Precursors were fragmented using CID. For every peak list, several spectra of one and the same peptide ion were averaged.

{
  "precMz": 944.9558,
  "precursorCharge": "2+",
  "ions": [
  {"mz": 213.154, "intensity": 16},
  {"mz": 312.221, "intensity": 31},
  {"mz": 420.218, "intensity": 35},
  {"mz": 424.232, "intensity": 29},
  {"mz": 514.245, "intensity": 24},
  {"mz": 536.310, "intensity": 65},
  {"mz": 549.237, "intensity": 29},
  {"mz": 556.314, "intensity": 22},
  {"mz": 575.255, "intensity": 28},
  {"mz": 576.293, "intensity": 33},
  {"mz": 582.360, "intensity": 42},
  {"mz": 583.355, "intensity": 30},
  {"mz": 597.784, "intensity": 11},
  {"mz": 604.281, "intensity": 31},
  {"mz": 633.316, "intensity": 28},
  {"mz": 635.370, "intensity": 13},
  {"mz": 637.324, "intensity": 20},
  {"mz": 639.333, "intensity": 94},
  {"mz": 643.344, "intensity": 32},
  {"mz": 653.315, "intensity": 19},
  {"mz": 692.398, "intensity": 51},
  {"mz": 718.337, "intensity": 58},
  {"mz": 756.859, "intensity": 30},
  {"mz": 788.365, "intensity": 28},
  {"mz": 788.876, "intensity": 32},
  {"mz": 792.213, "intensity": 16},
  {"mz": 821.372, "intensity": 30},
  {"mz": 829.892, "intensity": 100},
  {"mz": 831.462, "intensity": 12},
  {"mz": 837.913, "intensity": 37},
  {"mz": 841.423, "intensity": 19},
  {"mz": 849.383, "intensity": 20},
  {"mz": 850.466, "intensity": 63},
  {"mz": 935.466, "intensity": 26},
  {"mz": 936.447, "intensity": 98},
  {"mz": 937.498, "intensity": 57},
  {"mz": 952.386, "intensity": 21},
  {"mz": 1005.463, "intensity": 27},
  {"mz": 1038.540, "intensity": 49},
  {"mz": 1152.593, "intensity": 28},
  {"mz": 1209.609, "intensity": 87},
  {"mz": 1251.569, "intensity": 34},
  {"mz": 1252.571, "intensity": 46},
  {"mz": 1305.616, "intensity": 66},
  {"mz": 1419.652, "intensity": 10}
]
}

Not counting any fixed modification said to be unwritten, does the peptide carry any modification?
No, nothing to report.

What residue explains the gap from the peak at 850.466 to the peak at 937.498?
The residue matching the gap of 87.032 is serine (S), residue mass 87.032.

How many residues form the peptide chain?
18 residues.

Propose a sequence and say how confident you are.
MVFGNMGNTSGTGVLFTR - firm, 99%

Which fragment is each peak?
829.892 -> y16^2, 1209.609 -> y12, 536.310 -> y4, 850.466 -> y8, 937.498 -> y9, 692.398 -> y6, 1038.540 -> y10, 821.372 -> y16-NH3^2, 549.237 -> b5, 1152.593 -> y11, 952.386 -> b9, 213.154 -> internal VL, 635.370 -> y5

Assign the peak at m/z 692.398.
The ion y6 gives the peak at m/z 692.398; it corresponds to the last 6 residues (GVLFTR), charge 1+.